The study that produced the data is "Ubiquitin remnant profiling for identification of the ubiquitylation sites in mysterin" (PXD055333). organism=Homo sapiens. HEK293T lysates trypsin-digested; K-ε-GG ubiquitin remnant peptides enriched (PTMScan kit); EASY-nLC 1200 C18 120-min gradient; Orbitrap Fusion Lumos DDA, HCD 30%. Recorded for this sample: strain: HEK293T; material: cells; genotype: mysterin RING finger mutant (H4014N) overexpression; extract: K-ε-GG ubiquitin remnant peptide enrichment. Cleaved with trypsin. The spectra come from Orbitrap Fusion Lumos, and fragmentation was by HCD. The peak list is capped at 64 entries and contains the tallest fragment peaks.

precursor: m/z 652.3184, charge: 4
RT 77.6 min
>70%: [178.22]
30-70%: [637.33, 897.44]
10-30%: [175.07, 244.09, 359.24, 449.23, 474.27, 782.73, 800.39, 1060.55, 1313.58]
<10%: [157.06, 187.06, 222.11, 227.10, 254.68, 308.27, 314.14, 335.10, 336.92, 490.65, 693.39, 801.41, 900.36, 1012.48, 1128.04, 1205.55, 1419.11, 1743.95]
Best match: SSSPELVTHLK[GG]WDDPYYDIAR
Estimated confidence: 0.90
PTMs: a diglycine remnant of ubiquitin on K11 | Calculated mass: 2605.2449 Da | Share of listed intensity explained: 51% | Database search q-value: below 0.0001 | Protein match: Rho GTPase-activating protein 1 (ARHGAP1, Q07960) | Location: 49-69 | Organism: Homo sapiens | Residues the ladder does not order: S3-K11, W12-D13, I19-R21
Peaks accounted for: b2-H2O 157.06, b2 175.07, PE internal 227.10, b3-H2O 244.09, SPE internal 314.14, y3 359.24, y7(2+) 449.23, y4 474.27, y5 637.33, y6 800.39, y7 897.44, y8 1012.48, y10 1313.58